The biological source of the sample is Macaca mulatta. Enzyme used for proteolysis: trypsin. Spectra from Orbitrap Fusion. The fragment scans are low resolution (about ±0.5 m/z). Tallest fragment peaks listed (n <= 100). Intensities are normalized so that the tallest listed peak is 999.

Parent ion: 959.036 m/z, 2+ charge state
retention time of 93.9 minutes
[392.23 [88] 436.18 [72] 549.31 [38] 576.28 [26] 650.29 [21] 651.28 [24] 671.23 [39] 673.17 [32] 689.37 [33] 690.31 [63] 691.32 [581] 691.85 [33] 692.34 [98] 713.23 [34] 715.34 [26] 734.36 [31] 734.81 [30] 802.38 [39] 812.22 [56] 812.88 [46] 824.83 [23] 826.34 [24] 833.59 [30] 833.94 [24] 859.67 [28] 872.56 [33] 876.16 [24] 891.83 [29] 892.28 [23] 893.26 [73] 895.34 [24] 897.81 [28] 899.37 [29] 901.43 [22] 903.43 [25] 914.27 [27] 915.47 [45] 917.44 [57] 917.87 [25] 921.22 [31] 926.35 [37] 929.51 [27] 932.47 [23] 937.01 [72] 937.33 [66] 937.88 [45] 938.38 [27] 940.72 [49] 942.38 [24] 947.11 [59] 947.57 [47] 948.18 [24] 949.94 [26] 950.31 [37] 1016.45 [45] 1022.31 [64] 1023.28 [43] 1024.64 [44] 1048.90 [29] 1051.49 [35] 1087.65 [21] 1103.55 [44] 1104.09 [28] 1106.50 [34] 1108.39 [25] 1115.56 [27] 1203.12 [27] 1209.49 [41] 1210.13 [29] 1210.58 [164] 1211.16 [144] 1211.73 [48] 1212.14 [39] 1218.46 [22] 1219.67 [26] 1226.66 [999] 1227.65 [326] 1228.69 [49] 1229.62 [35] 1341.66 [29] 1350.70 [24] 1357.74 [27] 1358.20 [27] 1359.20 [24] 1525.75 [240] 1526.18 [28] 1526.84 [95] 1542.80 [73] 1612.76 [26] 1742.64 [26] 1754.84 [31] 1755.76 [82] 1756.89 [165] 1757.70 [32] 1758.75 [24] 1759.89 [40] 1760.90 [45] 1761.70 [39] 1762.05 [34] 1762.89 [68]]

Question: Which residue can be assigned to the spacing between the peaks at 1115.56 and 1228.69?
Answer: Gap: 113.13 | Match: leucine or isoleucine (L/I) | Residue mass: 113.08

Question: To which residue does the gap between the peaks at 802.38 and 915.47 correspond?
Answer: A residue mass of 113.08, that of leucine or isoleucine (L/I), matches the observed gap of 113.09.

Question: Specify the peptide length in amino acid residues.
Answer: 15 residues in total.

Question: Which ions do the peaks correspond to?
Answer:
689.37	y6
802.38	y7
915.47	y8
1016.45	y9
1226.66	y11
1341.66	y12
1525.75	y14
392.23	b1
576.28	b3
691.32	b4
901.43	b6
1115.56	b8
1228.69	b9
1542.80	b12
1210.58	b9-H2O
1087.65	a8
1227.65	y11 isotope
1229.62	b9 isotope

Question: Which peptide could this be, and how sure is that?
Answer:
1) [+304.2071]-SPSDPLTLLQADTVR [99%]

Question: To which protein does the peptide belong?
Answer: Sulfhydryl oxidase (QSOX1, H9YYW9), residues 37 to 51.